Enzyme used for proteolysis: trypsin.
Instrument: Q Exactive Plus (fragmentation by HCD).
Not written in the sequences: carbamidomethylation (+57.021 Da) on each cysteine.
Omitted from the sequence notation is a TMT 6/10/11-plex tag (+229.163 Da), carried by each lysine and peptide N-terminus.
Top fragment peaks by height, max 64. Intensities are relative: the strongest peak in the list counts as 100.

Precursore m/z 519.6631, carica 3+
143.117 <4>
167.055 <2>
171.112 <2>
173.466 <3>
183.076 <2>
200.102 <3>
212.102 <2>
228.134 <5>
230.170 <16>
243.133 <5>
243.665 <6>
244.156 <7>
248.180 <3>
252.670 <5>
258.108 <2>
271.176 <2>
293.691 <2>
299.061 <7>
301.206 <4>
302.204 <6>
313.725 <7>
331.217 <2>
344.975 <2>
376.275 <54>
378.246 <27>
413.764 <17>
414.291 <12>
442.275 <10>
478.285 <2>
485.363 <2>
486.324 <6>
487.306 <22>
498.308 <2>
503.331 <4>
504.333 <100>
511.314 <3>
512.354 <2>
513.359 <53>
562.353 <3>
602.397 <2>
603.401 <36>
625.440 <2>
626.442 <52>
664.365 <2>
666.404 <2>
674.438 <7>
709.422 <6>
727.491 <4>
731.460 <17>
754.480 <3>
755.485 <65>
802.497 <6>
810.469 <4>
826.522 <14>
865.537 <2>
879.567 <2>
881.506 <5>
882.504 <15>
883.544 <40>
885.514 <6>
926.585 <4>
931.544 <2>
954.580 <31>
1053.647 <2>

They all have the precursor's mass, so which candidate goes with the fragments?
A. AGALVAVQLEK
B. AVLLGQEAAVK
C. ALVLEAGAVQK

Select C (ALVLEAGAVQK). Matched b and y ions stand at 2 for A, 5 for B and 18 for C.

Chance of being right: 99%
Fragment ions: internal-AV-CO 143.117, internal-AV 171.112, internal-AGA 200.102, internal-VQ 228.134, cleaved tag 230.170, internal-LE 243.133, y2-NH3++ 244.156, y2++ 252.670, internal-EAG 258.108, y3-NH3++ 293.691, b1 301.206, y3++ 302.204, y1 376.275, b2 414.291, a3 485.363, y2-H2O 486.324, y2-NH3 487.306, y2 504.333, b3 513.359, y3 603.401, b4 626.442, y4 674.438, a5 727.491, y5 731.460, b5 755.485, y6 802.497, b6 826.522, b7-H2O 865.537, b7 883.544, a8 926.585, y7 931.544, b8 954.580, b9 1053.647